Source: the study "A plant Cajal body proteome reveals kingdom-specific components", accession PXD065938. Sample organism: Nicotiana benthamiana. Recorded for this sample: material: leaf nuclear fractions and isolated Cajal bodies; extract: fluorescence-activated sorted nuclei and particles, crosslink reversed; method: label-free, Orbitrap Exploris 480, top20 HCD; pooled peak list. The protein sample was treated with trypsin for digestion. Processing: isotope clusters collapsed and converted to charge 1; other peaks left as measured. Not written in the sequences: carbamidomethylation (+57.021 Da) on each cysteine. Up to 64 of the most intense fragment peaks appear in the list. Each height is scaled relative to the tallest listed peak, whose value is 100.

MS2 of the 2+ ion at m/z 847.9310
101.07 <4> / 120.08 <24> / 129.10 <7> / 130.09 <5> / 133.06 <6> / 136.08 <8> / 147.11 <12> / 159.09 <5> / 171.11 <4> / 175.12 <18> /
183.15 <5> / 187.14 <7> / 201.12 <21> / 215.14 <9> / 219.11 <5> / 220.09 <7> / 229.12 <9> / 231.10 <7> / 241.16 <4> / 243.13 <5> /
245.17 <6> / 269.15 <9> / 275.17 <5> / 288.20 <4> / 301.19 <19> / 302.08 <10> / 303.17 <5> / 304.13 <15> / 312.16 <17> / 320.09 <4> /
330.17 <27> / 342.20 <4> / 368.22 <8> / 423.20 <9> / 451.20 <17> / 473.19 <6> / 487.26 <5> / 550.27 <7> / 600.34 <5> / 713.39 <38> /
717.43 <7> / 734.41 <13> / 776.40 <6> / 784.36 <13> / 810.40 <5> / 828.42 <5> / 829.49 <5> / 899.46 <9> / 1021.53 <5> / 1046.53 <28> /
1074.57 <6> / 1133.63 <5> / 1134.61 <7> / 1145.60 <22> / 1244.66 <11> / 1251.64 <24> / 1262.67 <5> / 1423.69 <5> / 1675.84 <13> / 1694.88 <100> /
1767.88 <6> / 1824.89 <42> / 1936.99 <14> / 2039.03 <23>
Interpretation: (+42.01)-GFGFVVFADPNVLDR
How sure: fairly confident
Molecular formula: C80H115N19O22; Bonds covered: 8 of 14; Order not shown by the fragments: G1-G3, P10-D14
Peak assignments: 120.08 is F immonium | 175.12 is y1 | 219.11 is a2 | 304.13 is b3 | 423.20 is a4 | 451.20 is b4 | 550.27 is b5 | 713.39 is y6 | 810.40 is y7-H2O | 828.42 is y7 | 899.46 is y8 | 1046.53 is y9 | 1145.60 is y10 | 1244.66 is y11